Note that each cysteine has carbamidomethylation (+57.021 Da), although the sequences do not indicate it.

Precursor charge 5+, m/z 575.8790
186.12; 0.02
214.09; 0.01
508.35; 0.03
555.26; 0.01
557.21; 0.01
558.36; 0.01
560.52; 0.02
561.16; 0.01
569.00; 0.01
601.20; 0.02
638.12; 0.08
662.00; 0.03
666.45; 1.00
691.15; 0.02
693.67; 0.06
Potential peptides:
  FDYHMYGSTINTLNVNVSTVASGTQR, 60%
  other, 40%
Precursor neutral mass: 2874.359 Da
Annotated peaks: {"666.45": "y13++ or a5+"}

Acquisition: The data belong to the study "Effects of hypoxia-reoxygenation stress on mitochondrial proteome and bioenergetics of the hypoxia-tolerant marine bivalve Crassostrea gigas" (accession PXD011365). Species: Magallana gigas. Sample conditions: material: gill mitochondria; extract: phosphoprotein-enriched mitochondrial proteins. The digestion used trypsin. Fragment m/z values are accurate only to about 0.5.